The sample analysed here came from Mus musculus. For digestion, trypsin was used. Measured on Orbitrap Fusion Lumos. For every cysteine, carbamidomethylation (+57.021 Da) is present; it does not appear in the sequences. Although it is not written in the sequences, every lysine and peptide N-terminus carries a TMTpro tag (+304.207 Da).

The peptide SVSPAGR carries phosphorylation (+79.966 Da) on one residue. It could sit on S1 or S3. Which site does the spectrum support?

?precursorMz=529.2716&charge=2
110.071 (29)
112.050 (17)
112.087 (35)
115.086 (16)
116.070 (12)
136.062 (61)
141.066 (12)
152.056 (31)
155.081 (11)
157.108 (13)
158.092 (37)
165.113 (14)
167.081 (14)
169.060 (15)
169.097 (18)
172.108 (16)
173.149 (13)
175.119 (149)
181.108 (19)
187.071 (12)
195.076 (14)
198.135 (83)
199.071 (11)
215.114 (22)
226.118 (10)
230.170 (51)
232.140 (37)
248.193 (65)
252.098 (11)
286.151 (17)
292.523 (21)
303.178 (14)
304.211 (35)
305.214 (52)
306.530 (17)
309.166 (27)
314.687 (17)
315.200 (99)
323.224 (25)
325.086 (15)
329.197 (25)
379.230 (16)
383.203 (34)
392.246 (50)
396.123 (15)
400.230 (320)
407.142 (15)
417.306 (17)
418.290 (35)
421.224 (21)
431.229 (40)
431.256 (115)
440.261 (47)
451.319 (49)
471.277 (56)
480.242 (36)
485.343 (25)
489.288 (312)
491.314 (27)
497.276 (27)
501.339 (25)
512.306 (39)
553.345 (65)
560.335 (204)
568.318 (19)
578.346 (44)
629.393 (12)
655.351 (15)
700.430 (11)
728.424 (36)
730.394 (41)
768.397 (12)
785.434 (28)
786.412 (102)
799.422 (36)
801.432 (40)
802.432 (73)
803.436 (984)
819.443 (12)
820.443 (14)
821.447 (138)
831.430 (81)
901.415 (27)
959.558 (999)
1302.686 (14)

The site is S3, that is, SVS[+79.9663]PAGR. What is seen for b1 at 392.246 and b2 at 491.314 fits S3 and does not fit S1.

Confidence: secure
Labelled peaks:
imm R-NH3	112.087
y1-H2O	157.108
y1-NH3	158.092
y1	175.119
y2-NH3	215.114
y2	232.140
y3-NH3	286.151
y3	303.178
intact tag	305.214
y4-NH3	383.203
b1	392.246
y4	400.230
b2	491.314
b3-H3PO4	560.335
y6-H3PO4	568.318
b5-H3PO4	728.424